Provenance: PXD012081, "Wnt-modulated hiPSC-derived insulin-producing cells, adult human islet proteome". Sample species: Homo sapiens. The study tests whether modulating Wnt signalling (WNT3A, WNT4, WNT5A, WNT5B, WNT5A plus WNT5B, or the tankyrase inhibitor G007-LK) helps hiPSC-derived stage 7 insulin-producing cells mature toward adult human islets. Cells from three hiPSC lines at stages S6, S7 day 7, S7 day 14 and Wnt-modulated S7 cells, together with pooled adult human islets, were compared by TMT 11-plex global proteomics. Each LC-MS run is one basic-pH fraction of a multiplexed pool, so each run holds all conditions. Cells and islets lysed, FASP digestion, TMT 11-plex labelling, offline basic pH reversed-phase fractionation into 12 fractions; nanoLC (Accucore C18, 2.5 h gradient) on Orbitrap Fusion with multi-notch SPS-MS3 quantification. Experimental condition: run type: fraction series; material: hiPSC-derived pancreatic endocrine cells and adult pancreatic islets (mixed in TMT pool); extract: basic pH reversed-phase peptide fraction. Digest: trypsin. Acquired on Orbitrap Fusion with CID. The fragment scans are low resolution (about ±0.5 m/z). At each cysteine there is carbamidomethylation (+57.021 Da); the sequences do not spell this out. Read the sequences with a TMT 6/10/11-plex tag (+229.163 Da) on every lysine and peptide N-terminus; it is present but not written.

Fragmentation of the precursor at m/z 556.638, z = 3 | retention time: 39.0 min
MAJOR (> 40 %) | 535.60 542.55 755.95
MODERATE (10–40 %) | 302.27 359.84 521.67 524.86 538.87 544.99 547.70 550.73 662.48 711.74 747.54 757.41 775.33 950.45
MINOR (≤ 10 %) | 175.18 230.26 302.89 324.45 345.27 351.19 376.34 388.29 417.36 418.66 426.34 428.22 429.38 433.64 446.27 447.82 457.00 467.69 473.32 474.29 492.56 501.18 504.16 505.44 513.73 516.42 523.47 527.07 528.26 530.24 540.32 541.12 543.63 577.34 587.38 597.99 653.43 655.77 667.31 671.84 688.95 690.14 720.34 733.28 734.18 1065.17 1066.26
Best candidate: DELFTDDKAR
Match confidence: confident
Modifications: only the fixed ones | Formula: C67[13C]8H120N16[15N]2O24 | Calculated mass: 1666.8932 Da | Share of listed intensity explained: 25% | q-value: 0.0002 | Source protein: Carnitine O-palmitoyltransferase 2, mitochondrial (CPT2, P23786) | Organism: Homo sapiens | Order taken from the database: none
Matched peaks: {"y1": 175.18, "y3(2+)": 302.27, "y4(2+)": 359.84, "y5(2+)": 417.36, "y6(2+)": 467.69, "y8(2+)": 597.99, "y9(2+)": 662.48, "b1": 345.27, "b2": 474.29, "b3": 587.38, "b4": 734.18, "b6": 950.45, "b8(2+)": 711.74, "b9(2+)": 747.54, "precursor-H2O(3+)": 550.73}